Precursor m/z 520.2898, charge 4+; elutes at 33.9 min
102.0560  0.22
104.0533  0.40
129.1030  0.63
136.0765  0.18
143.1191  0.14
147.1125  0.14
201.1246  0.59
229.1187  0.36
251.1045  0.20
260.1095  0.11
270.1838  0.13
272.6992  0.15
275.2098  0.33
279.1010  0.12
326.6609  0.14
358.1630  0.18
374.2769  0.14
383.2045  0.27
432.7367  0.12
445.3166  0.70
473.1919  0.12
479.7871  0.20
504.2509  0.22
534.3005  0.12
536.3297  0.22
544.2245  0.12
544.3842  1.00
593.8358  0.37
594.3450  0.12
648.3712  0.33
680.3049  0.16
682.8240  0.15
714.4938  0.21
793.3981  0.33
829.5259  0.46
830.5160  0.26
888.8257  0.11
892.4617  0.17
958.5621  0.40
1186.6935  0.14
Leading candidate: MQKEYLVDLEDAVVAVKK (confidence 0.99)
Mods: none
Theoretical neutral mass: 2077.1129 Da
Explained intensity: 80%
Cleavages seen: 13 of 17
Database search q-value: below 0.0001
Precursor neutral mass: 2077.130 Da
Stretches of unproven order: M1-Q2, K3-Y5, A12-V13
Identified fragments: y1 147.1125; y2 275.2098; y3 374.2769; y4 445.3166; y5 544.3842; y5^2+ 272.6992; y7 714.4938; y8 829.5259; y9 958.5621; y9^2+ 479.7871; y10^2+ 536.3297; y11 1186.6935; y11^2+ 593.8358; b2 260.1095; b5 680.3049; b6 793.3981; b7 892.4617; b8^2+ 504.2509; b11^2+ 682.8240; y1-H2O 129.1030; internal DL-CO 201.1246; internal DL 229.1187; internal AVV 270.1838; internal DLE 358.1630; internal DLED 473.1919; imm. E 102.0560; imm. M 104.0533; imm. Y 136.0765

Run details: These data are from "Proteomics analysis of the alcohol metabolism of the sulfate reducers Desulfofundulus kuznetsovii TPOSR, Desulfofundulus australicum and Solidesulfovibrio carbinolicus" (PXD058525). The sample: material: cells; genotype: wild type; treatment: electron donor: methanol; dose: 20 mM; medium: sulfate basal medium with cobalt and vitamin B12; time: mid-exponential phase. Peptides were produced with trypsin as the protease. Fragmentation was carried out by HCD, with Orbitrap Exploris 480 as the instrument.